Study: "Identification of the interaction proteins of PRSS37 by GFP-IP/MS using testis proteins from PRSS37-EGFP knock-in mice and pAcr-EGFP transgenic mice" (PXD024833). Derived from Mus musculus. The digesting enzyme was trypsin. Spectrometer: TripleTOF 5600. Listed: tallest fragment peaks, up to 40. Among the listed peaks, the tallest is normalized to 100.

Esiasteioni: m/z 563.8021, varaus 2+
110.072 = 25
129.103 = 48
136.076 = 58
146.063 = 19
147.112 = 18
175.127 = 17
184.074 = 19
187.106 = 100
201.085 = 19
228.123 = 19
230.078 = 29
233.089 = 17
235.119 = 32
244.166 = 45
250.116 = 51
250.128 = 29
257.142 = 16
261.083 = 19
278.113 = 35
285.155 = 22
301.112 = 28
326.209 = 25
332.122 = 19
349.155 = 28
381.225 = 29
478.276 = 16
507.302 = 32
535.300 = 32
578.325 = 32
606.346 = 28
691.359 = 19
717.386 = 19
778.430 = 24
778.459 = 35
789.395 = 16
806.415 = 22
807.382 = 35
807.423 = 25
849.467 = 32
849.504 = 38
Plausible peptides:
1. NYAGGVALHPK: 0.99
PTMs: none; Theoretical neutral mass: 1125.5931 Da; Mass error: -3.1 ppm; Matched intensity: 40%; Cleavages seen: 5 of 10; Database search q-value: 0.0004; Organism: Mus musculus; Observed mass: 1125.590 Da; Residues whose order the peaks leave open: N1-Y2, G4-L8
Peak labels: 110.07: imm(H); 129.10: y1-H2O; 136.08: imm(Y); 147.11: y1; 244.17: y2; 250.12: a2; 261.08: b2-NH3; 278.11: b2; 285.16: int AGGV; 332.12: b3-NH3; 349.16: b3; 381.23: y3; 778.46: y8; 849.50: y9